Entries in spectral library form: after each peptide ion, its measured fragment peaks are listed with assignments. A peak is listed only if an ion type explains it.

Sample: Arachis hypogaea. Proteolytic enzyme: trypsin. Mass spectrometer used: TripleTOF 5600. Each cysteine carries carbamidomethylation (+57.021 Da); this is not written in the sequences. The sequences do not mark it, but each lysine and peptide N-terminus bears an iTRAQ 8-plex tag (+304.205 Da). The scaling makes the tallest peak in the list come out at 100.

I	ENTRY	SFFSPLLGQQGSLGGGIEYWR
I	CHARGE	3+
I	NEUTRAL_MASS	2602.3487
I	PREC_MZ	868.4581
  136.076,36 immonium Y
  159.092,47 immonium W
  175.117,45 y1
  305.208,41 cleaved tag
  392.237,31 b1
  511.315,28 a2
  524.264,33 y3
  539.304,45 b2
  653.307,39 y4
  658.397,34 a3
  686.368,47 b3
  755.403,30 b4-H2O
  773.412,72 b4
  870.480,25 b5
  880.419,55 y7
  937.442,100 y8
  983.542,61 b6
  1137.551,30 y10
  1194.561,30 y11
  1305.627,26 y12-NH3
Probability correct: 99%

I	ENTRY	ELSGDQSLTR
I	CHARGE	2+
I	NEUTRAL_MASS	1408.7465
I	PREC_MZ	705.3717
  175.118,4 y1
  434.250,9 b1
  604.330,8 y5
  634.369,2 b3
  696.374,3 p-H2O^2+
  806.424,4 b5
  863.419,4 y8
  976.502,8 y9
  1021.492,2 b7
  1409.750,100 p
Probability correct: 99%

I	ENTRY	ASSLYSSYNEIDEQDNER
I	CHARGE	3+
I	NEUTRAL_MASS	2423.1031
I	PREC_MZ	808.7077
  136.075,100 immonium Y
  175.121,51 y1
  244.090,22 NE internal
  376.243,38 b1
  418.210,22 y3
  463.288,18 b2
  532.307,54 b3-H2O
  533.221,21 y4
  550.312,57 b3
  635.401,23 a4
  661.291,27 y5
  663.398,64 b4
  772.315,27 y6-H2O
  790.327,33 y6
  826.463,24 b5
  905.349,62 y7
  982.527,33 b7-H2O
  1018.425,38 y8
Probability correct: 99%